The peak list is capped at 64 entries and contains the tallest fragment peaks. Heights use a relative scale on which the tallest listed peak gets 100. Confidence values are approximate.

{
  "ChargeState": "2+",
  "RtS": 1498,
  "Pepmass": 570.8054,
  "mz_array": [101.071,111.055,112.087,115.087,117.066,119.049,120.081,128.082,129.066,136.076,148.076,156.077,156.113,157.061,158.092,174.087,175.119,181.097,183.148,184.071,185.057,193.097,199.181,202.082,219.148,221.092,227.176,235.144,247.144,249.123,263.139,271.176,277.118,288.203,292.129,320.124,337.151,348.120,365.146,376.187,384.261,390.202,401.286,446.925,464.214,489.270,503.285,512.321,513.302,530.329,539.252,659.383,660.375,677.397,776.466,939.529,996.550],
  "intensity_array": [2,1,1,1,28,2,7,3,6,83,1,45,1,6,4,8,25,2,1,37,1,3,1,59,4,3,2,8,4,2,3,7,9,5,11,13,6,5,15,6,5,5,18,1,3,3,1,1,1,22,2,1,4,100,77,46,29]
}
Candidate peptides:
  [Carbamidomethyl]-SGYVFELLR | probable, 90%
Elemental formula: C53H81N13O15 | Calculated mass: 1139.5975 Da | Mass error: -1.1 ppm | Share of listed intensity explained: 86% | Backbone bonds with an ion: 8 of 8 | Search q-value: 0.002
Assignments:
ion	m/z
y5	677.397
imm Y	136.076
y6	776.466
b2	202.082
y7	939.529
b2-18	184.071
y8	996.550
a1	117.066
y1	175.119
y4	530.329
y3	401.286
b3	365.146
internal FE	277.118
a2	174.087
internal YV-28	235.144
y2-17	271.176
imm F	120.081
internal VFE	376.187
a3	337.151
y2	288.203
internal FEL	390.202
y3-17	384.261
internal VF	247.144
y5-17	660.375
y1-17	158.092
internal VF-28	219.148
internal YV	263.139
b4	464.214
internal GY-28	193.097
internal VFEL	489.270
internal GY	221.092
internal FE-28	249.123
internal YVFE	539.252
internal LL	227.176
y4-17	513.302
internal LL-28	199.181
imm R-17	112.087
y4-18	512.321
internal FELL	503.285
y5-18	659.383

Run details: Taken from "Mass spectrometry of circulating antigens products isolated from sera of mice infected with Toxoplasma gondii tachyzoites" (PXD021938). The sample: organism: Mus musculus infected with Toxoplasma gondii; material: serum; treatment: infection with T. gondii RH tachyzoites; time: 60 h post-infection; extract: immunoprecipitation with anti-ESA mouse serum, SDS-PAGE. Digestion enzyme: trypsin. The instrument was Q Exactive HF.